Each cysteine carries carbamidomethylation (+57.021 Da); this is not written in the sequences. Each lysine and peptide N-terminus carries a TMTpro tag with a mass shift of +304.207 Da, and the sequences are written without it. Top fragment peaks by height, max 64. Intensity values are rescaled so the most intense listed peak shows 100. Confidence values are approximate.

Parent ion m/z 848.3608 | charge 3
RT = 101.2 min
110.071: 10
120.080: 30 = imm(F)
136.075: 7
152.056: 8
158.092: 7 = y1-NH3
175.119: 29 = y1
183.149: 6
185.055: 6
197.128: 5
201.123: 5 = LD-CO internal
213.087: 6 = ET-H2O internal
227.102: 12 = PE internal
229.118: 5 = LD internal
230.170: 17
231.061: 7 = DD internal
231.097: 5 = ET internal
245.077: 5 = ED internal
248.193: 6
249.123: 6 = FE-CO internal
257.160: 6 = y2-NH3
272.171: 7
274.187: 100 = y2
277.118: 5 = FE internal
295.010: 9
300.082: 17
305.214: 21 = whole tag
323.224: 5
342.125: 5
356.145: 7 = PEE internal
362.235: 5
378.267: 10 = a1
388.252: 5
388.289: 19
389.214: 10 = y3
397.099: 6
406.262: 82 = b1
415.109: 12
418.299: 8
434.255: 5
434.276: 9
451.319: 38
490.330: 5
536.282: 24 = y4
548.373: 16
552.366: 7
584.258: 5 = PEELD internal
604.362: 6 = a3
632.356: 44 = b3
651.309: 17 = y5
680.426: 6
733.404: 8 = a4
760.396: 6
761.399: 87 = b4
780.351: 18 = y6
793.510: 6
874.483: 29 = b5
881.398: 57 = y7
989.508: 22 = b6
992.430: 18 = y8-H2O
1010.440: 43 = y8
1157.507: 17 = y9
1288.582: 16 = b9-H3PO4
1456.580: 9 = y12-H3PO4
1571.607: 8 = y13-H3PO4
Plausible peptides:
  TPEELDDS(ph)DFETEDFDVR (prob. 99%)
Chemical formula: C99[13C]7H157N22[15N]2O46P; Explained intensity: 75%; Bond coverage: 14 of 17; Species: Mus musculus; Observed mass: 2542.061 Da; Residues whose order the peaks leave open: P2-E3, D7-D9

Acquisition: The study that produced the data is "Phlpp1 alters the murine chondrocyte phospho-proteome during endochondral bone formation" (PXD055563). Sampled organism(s): Mus musculus. Sample details: material: chondrocytes; extract: phosphopeptide enriched (Fe-NTA); fraction: 11. Proteins were cut into peptides with trypsin. Data were collected on Orbitrap Fusion Lumos.